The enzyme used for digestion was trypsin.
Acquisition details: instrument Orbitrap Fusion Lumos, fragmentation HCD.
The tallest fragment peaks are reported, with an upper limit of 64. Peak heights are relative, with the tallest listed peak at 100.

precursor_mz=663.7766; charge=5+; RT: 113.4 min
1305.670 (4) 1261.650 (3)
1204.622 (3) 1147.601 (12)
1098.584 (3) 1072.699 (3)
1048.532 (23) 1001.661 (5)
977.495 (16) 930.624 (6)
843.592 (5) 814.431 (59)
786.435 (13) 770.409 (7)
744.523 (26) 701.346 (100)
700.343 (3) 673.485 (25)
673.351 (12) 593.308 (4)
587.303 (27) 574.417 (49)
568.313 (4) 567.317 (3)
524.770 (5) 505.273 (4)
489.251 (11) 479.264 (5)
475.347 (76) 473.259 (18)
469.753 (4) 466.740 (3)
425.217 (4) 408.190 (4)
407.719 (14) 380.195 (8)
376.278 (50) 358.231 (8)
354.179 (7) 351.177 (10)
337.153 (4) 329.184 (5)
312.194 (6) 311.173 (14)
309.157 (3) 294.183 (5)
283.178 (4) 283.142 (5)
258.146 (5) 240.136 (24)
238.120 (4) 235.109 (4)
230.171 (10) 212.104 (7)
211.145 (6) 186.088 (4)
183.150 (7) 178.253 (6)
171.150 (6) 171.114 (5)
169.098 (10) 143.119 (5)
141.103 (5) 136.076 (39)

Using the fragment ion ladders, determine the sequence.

A neutral mass of 3313.847 Da follows from the precursor at m/z 663.7766 with charge 5+.

y series, C-terminal residue first, counted from water plus a proton (19.018):
y1 376.278: +357.260 = K(+229.16)
y2 475.347: +99.069 = V
y3 574.417: +99.070 = V
y4 673.485: +99.068 = V
y5 744.523: +71.038 = A
y6 843.592: +99.069 = V
y7 930.624: +87.032 = S
y8 1001.661: +71.037 = A
y9 1072.699: +71.038 = A
Last y -> MH+ (whole peptide): 2242.15 = an unread stretch

Series: b; read from: N-terminus; start: a proton (1.007):
b? 358.231: +357.224 = perhaps Q, or A + G, after taking off the terminal +229.16 (order unknown)
b? 473.259: +115.028 = D
b? 587.303: +114.044 = N
b? 701.346: +114.043 = N
b? 814.431: +113.085 = L/I
b? 977.495: +163.064 = Y
b? 1048.532: +71.037 = A
b? 1147.601: +99.069 = V
b? 1204.622: +57.021 = G
b? 1305.670: +101.048 = T

From b 1305.670, y 1072.699 and the neutral mass: 937.49 = an unread stretch

So far the sequence reads [357.224]DNNLYAVGT[937.49]AASVAVVVK(+229.16), with masses in place of the unread parts. Each L may be isoleucine.

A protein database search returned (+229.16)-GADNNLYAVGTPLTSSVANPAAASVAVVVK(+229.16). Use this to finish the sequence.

- (+229.16)-GA: calculated 357.222, observed 357.224
- PLTSSVANPA: calculated 937.487, observed 937.49
The whole peptide comes to 3313.829 Da, against 3313.847 measured.

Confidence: 99%
What each peak is: 701.346 (b5), 475.347 (y2), 814.431 (b6), 376.278 (y1), 574.417 (y3), 136.076 (immonium Y), 587.303 (b4), 744.523 (y5), 673.485 (y4), 240.136 (internal PAA), 1048.532 (b8), 473.259 (b3), 977.495 (b7), 311.173 (internal PAAA), 786.435 (a6), 673.351 (a5), 1147.601 (b9), 169.098 (internal PA), 230.171 (tag ion), 358.231 (b2), 183.150 (internal PL-28), 354.179 (internal ANPA), 212.104 (internal NP), 312.194 (internal TPL), 930.624 (y7), 211.145 (internal PL), 143.119 (internal AV-28), 843.592 (y6), 171.114 (internal AV), 294.183 (internal TPL-18), 329.184 (internal AVGT), 141.103 (internal PA-28), 258.146 (internal VGT), 283.142 (internal ANP), 1001.661 (y8), 1305.670 (b11), 235.109 (internal YA), 186.088 (internal AN), 1204.622 (b10), 1072.699 (y9)